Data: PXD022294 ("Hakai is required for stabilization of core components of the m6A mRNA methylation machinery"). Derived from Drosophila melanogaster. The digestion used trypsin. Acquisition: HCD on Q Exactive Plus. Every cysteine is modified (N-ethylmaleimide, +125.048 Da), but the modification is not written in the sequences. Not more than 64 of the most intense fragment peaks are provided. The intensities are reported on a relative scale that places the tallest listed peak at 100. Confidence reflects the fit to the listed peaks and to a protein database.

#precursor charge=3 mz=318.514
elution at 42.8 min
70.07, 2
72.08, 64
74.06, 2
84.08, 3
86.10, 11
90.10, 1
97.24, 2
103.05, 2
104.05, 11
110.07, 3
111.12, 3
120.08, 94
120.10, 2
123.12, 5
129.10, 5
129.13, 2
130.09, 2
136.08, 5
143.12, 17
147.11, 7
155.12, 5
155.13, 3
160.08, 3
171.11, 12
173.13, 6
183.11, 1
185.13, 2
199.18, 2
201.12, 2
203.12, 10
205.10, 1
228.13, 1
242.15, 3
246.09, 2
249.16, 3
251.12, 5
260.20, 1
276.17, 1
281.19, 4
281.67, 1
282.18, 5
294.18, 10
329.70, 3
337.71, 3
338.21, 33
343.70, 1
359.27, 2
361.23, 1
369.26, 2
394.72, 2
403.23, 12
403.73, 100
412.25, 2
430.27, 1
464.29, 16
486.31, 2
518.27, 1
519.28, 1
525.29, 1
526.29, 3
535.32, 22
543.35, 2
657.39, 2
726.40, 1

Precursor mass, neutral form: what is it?
A neutral mass of 952.520 Da follows from (m/z − 1.00728) × 3.

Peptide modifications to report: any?
Yes, a heavy SILAC label on R5 and a heavy SILAC label on R7.

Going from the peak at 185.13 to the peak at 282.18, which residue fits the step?
They sit 97.05 apart, and that matches proline (P) (residue mass 97.05).

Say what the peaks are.
185.13 (y1 +R[Label:13C(6)15N(4)]); 282.18 (y2 +P); 281.19 (y4^2 +LR[Label:13C(6)15N(4)]); 338.21 (y5^2 +N); 403.73 (y6^2 +M); 329.70 (y5-NH3^2); 251.12 (a2); 228.13 (internal-NL); 246.09 (internal-MN); 525.29 (internal-MNLR[Label:13C(6)15N(4)]); 70.07 (P immonium); 86.10 (L/I immonium); 104.05 (M immonium); 120.08 (F immonium)

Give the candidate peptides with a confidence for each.
FMNLR[Label:13C(6)15N(4)]PR[Label:13C(6)15N(4)] (95%)

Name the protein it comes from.
Protein croquemort (crq, Q27367), residues 287 to 293.

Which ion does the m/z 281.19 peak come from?
The peak at m/z 281.19 is y4^2: the last 4 residues (LRPR), charge 2+.

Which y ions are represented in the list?
y1, y2, y4, y5 and y6.